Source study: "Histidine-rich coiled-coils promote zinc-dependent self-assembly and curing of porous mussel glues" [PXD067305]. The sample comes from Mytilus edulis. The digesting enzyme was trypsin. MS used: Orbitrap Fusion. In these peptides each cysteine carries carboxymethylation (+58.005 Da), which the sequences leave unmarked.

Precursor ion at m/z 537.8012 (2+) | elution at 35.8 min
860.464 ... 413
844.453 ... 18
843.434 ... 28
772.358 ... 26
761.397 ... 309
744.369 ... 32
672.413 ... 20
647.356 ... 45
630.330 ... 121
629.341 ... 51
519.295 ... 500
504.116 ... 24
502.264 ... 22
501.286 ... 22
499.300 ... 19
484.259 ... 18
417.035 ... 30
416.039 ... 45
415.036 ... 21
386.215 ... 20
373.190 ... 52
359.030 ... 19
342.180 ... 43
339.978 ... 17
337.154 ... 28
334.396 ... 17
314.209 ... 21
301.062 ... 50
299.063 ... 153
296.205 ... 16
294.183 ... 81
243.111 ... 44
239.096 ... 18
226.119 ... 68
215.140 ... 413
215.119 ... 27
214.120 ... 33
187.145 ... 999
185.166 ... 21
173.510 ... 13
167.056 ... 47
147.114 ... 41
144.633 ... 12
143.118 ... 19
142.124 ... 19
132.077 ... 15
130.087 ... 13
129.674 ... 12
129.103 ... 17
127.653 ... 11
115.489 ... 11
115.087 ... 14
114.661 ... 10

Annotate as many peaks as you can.
y1-H2O (129.103), y1-NH3 (130.087), y1 (147.114), a2 (187.145), int VN (214.120), b2 (215.140), int QP (226.119), int NQ (243.111), y2 (294.183), b3 (314.209), int VNQ (342.180), int PQF (373.190), y4-H2O (501.286), y4-NH3 (502.264), y4 (519.295), y5-NH3 (630.330), y5 (647.356), y6-NH3 (744.369), y6 (761.397), y7-NH3 (843.434), y7 (860.464)

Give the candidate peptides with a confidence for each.
* TLVNQPQFK (99%)

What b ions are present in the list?
b2 and b3.